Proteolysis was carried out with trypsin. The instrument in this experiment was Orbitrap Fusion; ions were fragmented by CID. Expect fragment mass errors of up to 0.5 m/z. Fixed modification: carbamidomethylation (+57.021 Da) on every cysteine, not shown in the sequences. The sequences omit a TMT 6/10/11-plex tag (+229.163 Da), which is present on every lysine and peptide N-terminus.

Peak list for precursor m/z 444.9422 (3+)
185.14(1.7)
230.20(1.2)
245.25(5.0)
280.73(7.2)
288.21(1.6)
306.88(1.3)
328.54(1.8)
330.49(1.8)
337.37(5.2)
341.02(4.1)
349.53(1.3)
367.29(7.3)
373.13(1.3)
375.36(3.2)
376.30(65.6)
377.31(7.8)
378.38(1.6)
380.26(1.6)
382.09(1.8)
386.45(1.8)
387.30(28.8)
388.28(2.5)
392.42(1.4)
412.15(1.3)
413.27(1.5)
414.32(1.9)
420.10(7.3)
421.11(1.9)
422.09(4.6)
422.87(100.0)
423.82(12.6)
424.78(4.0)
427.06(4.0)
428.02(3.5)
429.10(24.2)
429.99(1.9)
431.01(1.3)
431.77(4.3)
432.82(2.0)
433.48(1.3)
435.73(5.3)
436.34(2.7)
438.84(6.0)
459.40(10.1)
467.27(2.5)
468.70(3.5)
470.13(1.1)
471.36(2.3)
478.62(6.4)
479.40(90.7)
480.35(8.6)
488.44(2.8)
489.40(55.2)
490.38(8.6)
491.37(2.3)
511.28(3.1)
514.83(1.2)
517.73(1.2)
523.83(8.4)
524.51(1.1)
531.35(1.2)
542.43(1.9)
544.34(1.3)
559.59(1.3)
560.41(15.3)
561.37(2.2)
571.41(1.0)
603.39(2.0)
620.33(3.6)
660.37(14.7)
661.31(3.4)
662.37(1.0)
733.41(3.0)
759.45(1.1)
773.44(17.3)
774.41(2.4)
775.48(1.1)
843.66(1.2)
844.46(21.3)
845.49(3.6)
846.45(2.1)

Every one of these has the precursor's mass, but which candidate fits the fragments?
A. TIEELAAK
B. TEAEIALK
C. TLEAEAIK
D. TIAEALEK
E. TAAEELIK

B
b and y ion matches: 2 for A, 10 for B, 8 for C, 1 for D and 5 for E.

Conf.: 0.95
Assignments: b6++ at 422.87; b7++ at 479.40; y1+ at 376.30; y2+ at 489.40; b5++ at 387.30; b6+ at 844.46; b5+ at 773.44; y3+ at 560.41; b4+ at 660.37; y2+ M+1 at 490.38; y1+ M+1 at 377.31; y3++ at 280.73; y4++ at 337.37; b6+ M+1 at 845.49; b4+ M+1 at 661.31; b5+ M+1 at 774.41; y2-H2O+ at 471.36; y3+ M+1 at 561.37